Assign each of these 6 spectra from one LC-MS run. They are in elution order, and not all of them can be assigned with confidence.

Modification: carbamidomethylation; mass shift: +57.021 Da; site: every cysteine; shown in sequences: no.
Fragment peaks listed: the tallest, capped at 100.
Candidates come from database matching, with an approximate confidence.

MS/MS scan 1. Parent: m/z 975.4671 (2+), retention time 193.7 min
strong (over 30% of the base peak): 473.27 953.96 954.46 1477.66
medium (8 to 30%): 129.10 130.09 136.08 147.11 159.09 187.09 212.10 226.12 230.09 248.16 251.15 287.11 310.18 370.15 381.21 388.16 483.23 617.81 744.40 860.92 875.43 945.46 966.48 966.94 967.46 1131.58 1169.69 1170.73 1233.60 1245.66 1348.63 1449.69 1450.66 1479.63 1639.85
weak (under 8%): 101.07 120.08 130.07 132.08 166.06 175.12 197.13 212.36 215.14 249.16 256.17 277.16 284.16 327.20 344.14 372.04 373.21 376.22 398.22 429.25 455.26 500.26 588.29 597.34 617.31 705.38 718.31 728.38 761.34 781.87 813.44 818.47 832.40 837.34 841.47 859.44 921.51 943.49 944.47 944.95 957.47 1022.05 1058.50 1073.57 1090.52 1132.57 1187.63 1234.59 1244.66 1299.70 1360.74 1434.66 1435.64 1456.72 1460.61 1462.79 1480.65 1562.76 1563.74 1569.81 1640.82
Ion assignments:
147.11  y1
248.16  y2
376.22  y3
473.27  y4
588.29  y5
744.40  y6
875.43  y7
1073.57  y9
1233.60  y10
617.31  y10++
1348.63  y11
1449.69  y12
1562.76  y13
832.40  y14++
860.92  y15++
230.09  b1
287.11  b2
388.16  b3
1477.66  b12
129.10  y1-H2O
130.09  y1-NH3
455.26  y4-H2O
957.47  y8-NH3
370.15  b3-H2O
483.23  b4-H2O
1460.61  b12-NH3
966.94  precursor-NH3++
197.13  internal TL-H2O
215.14  internal TL
226.12  internal PQ
373.21  internal GTLT
101.07  immonium Q
159.09  immonium W
Call: (+43.01)-WGTLTDCVVMRDPQTK
Certainty: confident
Monoisotopic mass: 1948.9135 Da | Bonds covered: 14 of 15

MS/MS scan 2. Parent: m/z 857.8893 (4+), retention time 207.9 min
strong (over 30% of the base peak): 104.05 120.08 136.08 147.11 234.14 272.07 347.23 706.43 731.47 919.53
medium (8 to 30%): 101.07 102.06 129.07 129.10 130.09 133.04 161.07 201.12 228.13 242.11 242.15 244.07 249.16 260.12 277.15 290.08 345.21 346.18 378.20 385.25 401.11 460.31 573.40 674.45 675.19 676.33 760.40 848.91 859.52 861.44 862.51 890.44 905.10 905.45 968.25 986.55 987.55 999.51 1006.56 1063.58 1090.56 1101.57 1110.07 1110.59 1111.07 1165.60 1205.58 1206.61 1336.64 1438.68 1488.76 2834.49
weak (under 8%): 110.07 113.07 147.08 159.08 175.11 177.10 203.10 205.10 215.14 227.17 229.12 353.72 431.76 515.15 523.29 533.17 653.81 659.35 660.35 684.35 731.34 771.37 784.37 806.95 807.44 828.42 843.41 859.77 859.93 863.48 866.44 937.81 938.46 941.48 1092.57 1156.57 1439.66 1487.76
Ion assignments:
147.11  y1
234.14  y2
347.23  y3
460.31  y4
573.40  y5
674.45  y6
731.47  y7
862.51  y8
431.76  y8++
919.53  y9
1006.56  y10
1063.58  y11
1110.07  y23++
290.08  b2
533.17  b4
968.25  b7
129.10  y1-H2O
130.09  y1-NH3
523.29  y11-H2O++
659.35  y15-H2O++
828.42  y18-NH3++
1101.57  y23-NH3++
1165.60  y24-NH3++
272.07  b2-H2O
401.11  b3-H2O
515.15  b4-H2O
675.19  b5-H2O
102.06  a1
159.08  internal GT
177.10  internal GF-CO
201.12  internal SL
205.10  internal GF
215.14  internal LT
227.17  internal LL
228.13  internal LGG
242.15  internal LQ
385.25  internal GTLL
101.07  immonium Q
104.05  immonium M
110.07  immonium H
120.08  immonium F
133.04  immonium C(cam)
Call: ECENCDCLQGFQLTHSLGGGTGSGMGTLLISK as its M+1 isotope
Certainty: possible
Lower-ranked matches: ECENCDCLQ(+0.98)GFQLTHSLGGGTGSGMGTLLISK (unlikely); ECENCDCLQGFQ(+0.98)LTHSLGGGTGSGMGTLLISK (unlikely)

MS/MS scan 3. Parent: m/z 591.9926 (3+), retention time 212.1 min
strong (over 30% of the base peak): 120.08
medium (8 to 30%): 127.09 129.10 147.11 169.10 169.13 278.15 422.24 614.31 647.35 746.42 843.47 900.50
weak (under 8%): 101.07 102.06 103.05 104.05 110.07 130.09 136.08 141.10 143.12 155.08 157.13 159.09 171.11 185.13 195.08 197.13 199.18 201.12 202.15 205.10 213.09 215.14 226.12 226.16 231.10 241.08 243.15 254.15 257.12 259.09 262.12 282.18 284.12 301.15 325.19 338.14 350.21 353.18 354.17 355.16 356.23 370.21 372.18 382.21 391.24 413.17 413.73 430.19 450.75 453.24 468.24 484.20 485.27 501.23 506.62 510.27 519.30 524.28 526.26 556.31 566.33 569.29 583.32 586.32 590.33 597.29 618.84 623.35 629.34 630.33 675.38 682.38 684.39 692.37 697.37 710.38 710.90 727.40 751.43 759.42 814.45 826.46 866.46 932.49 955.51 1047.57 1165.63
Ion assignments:
147.11  y1
278.15  y2
391.24  y3
519.30  y4
647.35  y5
746.42  y6
843.47  y7
422.24  y7++
900.50  y8
450.75  y8++
1047.57  y9
524.28  y9++
356.23  b3
485.27  b4
614.31  b5
727.40  b6
692.37  b12++
130.09  y1-NH3
630.33  y5-NH3
826.46  y7-NH3
413.73  y7-NH3++
468.24  b4-NH3
597.29  b5-NH3
710.38  b6-NH3
129.10  a1
586.32  precursor-NH3+++
127.09  internal GP-CO
155.08  internal GP
169.13  internal PV-CO
197.13  internal PV
205.10  internal FG
231.10  internal EE-CO
241.08  internal EE-H2O
254.15  internal GPV
257.12  internal QQ
259.09  internal EE
325.19  internal PVQ
370.21  internal QQI
382.21  internal GPVQ
453.24  internal PVQQ
566.33  internal PVQQI
697.37  internal PVQQIM
101.07  immonium Q
102.06  immonium E
104.05  immonium M
120.08  immonium F
Call: (+43.01)-IAKEEIFGPVQQIMK
Certainty: confident
Monoisotopic mass: 1772.9495 Da | Bonds covered: 12 of 14

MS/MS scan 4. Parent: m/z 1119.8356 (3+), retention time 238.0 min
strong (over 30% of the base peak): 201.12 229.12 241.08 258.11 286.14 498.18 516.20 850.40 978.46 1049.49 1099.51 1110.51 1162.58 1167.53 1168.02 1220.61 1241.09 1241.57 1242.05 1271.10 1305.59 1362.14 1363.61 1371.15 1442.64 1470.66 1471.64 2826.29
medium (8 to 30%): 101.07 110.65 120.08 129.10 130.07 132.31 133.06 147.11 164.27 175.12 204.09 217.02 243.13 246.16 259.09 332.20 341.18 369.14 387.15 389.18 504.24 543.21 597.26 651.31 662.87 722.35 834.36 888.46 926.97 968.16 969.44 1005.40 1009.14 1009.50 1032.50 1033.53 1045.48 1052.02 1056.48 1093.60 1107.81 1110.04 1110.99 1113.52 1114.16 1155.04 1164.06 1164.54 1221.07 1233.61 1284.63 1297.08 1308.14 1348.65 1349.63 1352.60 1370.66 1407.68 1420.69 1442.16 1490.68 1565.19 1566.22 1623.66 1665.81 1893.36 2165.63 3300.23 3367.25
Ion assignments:
175.12  y1
246.16  y2
504.24  y4
651.31  y5
722.35  y6
850.40  y7
978.46  y8
1049.49  y9
1162.58  y10
1233.61  y11
1348.65  y12
1045.48  y18++
1110.04  y19++
1167.53  y20++
1241.09  y21++
1305.59  y22++
1362.14  y23++
1442.16  y24++
1470.66  y25++
229.12  b2
286.14  b3
1623.66  b14
1297.08  y22-NH3++
201.12  a2
101.07  immonium Q
120.08  immonium F
Call: LDGMGCLEFDEERAQQEDALAQQAFEEAR as its M+1 isotope
Certainty: probable
Monoisotopic mass: 3355.4721 Da | Bonds covered: 22 of 28

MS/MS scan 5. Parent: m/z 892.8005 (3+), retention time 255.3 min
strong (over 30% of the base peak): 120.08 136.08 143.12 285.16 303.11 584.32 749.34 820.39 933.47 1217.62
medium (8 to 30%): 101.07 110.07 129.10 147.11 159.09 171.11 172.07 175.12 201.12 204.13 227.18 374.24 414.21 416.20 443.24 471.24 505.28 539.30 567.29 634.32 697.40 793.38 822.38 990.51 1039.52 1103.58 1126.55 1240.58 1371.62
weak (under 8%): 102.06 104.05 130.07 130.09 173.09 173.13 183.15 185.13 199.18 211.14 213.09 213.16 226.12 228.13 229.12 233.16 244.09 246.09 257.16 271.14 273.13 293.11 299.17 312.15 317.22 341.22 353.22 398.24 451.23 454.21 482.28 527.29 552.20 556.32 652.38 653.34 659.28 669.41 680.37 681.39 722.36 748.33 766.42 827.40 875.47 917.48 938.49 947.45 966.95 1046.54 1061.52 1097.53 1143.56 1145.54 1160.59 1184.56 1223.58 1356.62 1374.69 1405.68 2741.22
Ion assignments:
147.11  y1
204.13  y2
317.22  y3
374.24  y4
505.28  y5
634.32  y6
749.34  y7
820.39  y8
933.47  y9
1103.58  y11
1217.62  y12
990.51  y19++
171.11  b2
285.16  b3
471.24  b4
584.32  b5
697.40  b6
129.10  y1-H2O
130.09  y1-NH3
454.21  b4-NH3
567.29  b5-NH3
680.37  b6-NH3
766.42  b7-H2O
143.12  a2
257.16  a3
443.24  a4
556.32  a5
669.41  a6
172.07  internal NG
173.13  internal IS-CO
185.13  internal LA
199.18  internal LI-CO
201.12  internal IS
227.18  internal LI
228.13  internal LN
244.09  internal EN
271.14  internal NGV
293.11  internal YE
398.24  internal NGIL
414.21  internal LNW
102.06  immonium E
104.05  immonium M
136.08  immonium Y
159.09  immonium W
Call: GLNWLISLYENGVNGILADEMGLGK
Certainty: confident
Monoisotopic mass: 2675.3629 Da | Bonds covered: 16 of 24

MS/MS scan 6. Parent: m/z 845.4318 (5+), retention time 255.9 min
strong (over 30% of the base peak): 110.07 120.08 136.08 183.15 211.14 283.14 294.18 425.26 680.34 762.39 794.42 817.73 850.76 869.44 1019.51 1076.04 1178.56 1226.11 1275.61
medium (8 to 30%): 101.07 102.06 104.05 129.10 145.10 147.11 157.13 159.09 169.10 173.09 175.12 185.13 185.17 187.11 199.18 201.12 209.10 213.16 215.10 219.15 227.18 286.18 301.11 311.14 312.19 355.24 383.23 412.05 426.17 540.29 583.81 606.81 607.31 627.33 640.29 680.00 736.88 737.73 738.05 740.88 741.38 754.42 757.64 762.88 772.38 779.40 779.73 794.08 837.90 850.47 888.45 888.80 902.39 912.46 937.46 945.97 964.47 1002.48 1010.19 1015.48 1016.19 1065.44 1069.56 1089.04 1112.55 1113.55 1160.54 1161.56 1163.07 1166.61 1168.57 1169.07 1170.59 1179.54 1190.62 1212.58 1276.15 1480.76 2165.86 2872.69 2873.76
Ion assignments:
175.12  y1
425.26  y3
540.29  y4
754.42  y6
869.44  y7
1069.56  y9
1166.61  y10
583.81  y10++
627.33  y11++
1480.76  y14
740.88  y14++
945.97  y17++
1019.51  y18++
680.00  y18+++
1076.04  y19++
1168.57  y21++
779.40  y21+++
1226.11  y22++
817.73  y22+++
850.76  y23+++
888.45  y24+++
311.14  b2
640.29  b5
902.39  b7
1065.44  b8
1178.56  b9
1275.61  b10
937.46  y17-NH3++
1160.54  b9-H2O
283.14  a2
145.10  internal TA-CO
157.13  internal AL-CO
173.09  internal TA
183.15  internal LP-CO
185.13  internal AL
185.17  internal LV-CO
187.11  internal VD-CO
201.12  internal LS
211.14  internal LP
213.16  internal LV
215.10  internal VD
286.18  internal LTA
294.18  internal PLT-H2O
301.11  internal DGQ
312.19  internal PLT
383.23  internal PLTA
426.17  internal FDY
101.07  immonium Q
110.07  immonium H
120.08  immonium F
136.08  immonium Y
741.38  y14++ isotope
779.73  y21+++ isotope
1169.07  y21++ isotope
Call: YFTDLFDYLPLTALVDGQIFCLHGGLSPSIDTLDHIR
Certainty: confident
Monoisotopic mass: 4222.1085 Da | Bonds covered: 22 of 36

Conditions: Sample origin: Homo sapiens. Conditions of this sample: material: cell line; strain: TOV112DR. The digest was prepared with trypsin. The data were collected using HCD fragmentation.